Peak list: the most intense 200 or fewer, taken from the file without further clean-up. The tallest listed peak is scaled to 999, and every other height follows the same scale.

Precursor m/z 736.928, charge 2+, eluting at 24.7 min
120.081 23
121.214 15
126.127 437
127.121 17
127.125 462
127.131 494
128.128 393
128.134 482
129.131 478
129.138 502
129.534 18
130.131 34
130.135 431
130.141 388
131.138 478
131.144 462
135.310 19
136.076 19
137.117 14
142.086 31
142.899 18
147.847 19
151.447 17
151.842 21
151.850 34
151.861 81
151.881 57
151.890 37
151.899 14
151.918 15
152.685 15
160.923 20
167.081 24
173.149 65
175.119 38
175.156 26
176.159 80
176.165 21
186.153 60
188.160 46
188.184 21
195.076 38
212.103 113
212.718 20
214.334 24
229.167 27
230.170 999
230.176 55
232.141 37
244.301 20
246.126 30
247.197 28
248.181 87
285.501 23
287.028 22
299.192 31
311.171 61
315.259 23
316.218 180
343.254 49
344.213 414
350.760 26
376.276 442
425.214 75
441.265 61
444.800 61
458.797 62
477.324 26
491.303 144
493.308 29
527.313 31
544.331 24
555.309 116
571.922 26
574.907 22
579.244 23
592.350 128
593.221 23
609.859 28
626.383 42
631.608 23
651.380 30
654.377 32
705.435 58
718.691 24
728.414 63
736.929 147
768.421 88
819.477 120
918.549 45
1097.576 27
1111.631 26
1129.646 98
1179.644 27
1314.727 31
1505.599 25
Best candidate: [TMT6plex]-NPNVNLTDK[TMT6plex]
Estimated probability: 0.99
Other candidates: none
Modified residues: a TMT 6/10/11-plex tag on the N-terminus and a TMT 6/10/11-plex tag on K9
Molecular formula: C58[13C]8H111N15[15N]2O20
Calculated mass: 1471.8400 Da
Matched intensity: 81%
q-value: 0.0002
From protein: Kinase D-interacting substrate of 220 kDa (Kidins220, Q9EQG6)
Position in protein: 226-234
Species: Rattus norvegicus
Precursor neutral mass: 1471.841 Da
Order taken from the database: none
Ion assignments: 126.127: reporter ion; 127.121: reporter ion; 127.125: reporter ion; 127.131: reporter ion; 128.128: reporter ion; 128.134: reporter ion; 129.131: reporter ion; 129.138: reporter ion; 130.131: reporter ion; 130.135: reporter ion; 130.141: reporter ion; 131.138: reporter ion; 131.144: reporter ion; 230.170: intact tag; 311.171: int PNV; 316.218: a1; 344.213: b1; 376.276: y1; 425.214: int PNVN; 441.265: b2; 491.303: y2; 527.313: a3; 555.309: b3; 592.350: y3; 626.383: a4; 654.377: b4; 705.435: y4; 728.414: precursor-NH3^2; 736.929: precursor^2; 768.421: b5; 819.477: y5; 918.549: y6; 1097.576: b8; 1111.631: y8-H2O; 1129.646: y8

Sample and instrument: Species sampled: Rattus norvegicus. Conditions of this sample: material: whole brain. Enzyme used for proteolysis: trypsin. Precursors were fragmented using HCD; instrument: Orbitrap Fusion.